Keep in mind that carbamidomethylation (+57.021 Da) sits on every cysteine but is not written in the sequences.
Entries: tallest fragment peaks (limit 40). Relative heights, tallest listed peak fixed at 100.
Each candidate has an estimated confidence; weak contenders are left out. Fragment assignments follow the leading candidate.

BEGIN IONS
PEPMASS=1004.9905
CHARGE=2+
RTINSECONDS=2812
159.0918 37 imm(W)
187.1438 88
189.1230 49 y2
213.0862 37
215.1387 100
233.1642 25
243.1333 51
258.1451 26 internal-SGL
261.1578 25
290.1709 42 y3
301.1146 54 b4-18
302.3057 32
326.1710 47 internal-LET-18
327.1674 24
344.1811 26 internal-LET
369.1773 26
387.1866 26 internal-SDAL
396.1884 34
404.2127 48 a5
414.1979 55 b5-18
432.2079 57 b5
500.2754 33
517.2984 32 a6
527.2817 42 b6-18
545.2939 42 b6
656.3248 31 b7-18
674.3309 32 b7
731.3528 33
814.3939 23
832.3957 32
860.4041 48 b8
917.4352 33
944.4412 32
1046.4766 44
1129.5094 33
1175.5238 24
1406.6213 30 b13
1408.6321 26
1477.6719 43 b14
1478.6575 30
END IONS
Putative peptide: SSSGLLEWESKSDALETLG
How sure: very likely, 90%
Competing matches: none in contention
PTMs: none | Formula: C86H137N21O34 | Error: +1.4 ppm | Share of listed intensity explained: 49% | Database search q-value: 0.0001 | Taxon: Homo sapiens | Measured neutral mass: 2007.966 Da | Termini: one end was not made by the enzyme

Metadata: The sample was prepared from Homo sapiens. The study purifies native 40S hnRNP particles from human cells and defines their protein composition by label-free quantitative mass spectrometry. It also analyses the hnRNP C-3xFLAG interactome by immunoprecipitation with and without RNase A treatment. Proteins were proteolysed with trypsin.